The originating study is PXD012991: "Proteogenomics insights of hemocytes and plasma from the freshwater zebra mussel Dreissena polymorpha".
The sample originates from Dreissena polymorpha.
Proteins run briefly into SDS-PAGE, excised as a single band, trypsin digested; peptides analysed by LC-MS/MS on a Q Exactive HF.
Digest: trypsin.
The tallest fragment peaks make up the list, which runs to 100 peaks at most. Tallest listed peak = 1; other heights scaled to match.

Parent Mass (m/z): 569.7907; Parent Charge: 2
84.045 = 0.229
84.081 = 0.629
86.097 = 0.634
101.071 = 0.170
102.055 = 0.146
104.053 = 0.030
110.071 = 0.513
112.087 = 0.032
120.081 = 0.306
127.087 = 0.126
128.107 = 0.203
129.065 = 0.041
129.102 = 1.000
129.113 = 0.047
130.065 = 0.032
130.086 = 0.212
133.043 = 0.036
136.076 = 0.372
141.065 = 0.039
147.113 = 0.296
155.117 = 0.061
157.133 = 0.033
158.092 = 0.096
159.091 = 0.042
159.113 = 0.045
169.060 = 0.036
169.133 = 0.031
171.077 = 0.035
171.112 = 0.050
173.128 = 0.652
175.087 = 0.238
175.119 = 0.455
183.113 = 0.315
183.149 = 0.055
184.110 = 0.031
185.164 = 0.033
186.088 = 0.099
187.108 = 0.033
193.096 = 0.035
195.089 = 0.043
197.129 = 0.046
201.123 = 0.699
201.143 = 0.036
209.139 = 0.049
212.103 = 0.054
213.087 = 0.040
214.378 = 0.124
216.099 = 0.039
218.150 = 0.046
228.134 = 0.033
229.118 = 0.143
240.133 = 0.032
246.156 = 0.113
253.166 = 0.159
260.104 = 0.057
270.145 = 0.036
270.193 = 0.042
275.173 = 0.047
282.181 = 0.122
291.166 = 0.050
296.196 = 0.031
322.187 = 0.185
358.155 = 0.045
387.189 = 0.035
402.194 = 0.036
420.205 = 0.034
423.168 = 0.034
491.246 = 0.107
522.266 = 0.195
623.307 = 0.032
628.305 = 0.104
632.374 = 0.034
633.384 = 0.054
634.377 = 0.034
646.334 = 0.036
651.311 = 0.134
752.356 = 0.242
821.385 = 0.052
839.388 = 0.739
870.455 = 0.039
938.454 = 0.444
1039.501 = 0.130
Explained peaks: 175.119 y1 +R, 322.187 y2 +F, 522.266 y4 +AE, 651.311 y5 +E, 752.356 y6 +T, 839.388 y7 +S, 938.454 y8 +V, 1039.501 y9 +T, 201.123 b2 +VT, 158.092 y1-NH3, 821.385 y7-H2O, 183.113 b2-H2O, 282.181 b3-H2O, 173.128 a2, 84.045 imm E-H2O, 102.055 imm E, 112.087 imm R-NH3, 120.081 imm F, 129.113 imm R
Assignment: VTVSTEAEFR
Estimated confidence: confident, 99%
Calculated monoisotopic mass: 1137.5666 Da | Mass error: +0.2 ppm | Matched intensity: 43% | Source protein: Dedicator of cytokinesis 1 (DPMN_068051, A0A9D3Z0D1) | Location: 195-204 | Stretches of unproven order: A7-E8